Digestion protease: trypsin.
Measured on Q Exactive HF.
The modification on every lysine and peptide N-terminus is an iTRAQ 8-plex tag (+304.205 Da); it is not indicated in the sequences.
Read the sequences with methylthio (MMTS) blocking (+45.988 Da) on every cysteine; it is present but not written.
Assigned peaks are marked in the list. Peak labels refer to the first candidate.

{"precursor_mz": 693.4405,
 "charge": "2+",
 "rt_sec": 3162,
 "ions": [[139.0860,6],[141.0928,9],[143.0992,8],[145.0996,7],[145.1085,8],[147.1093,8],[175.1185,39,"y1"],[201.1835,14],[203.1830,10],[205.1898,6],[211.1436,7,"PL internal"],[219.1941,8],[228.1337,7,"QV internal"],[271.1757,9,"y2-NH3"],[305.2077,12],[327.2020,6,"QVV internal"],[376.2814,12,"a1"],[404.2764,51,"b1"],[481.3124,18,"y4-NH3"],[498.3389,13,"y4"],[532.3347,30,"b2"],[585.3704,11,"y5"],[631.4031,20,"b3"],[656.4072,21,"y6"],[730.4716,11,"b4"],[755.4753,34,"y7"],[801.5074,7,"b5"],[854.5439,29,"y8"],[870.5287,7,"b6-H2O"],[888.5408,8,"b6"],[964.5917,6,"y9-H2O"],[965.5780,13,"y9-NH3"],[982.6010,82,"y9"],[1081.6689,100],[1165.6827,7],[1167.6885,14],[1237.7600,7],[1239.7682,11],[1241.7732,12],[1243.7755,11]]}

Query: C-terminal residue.
R (arginine).

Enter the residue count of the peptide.
It contains 10 residues.

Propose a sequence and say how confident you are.
1) VQVVASPLIR: 99%

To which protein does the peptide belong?
PsbP C-terminal domain-containing protein (CFC21_048438, A0A9R1K282), residues 158 to 167; the same sequence is also encoded elsewhere (other genes: 2).

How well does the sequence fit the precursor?
The calculated m/z is 693.4427, so the error is -3.2 ppm.

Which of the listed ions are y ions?
y1, y4, y5, y6, y7, y8 and y9.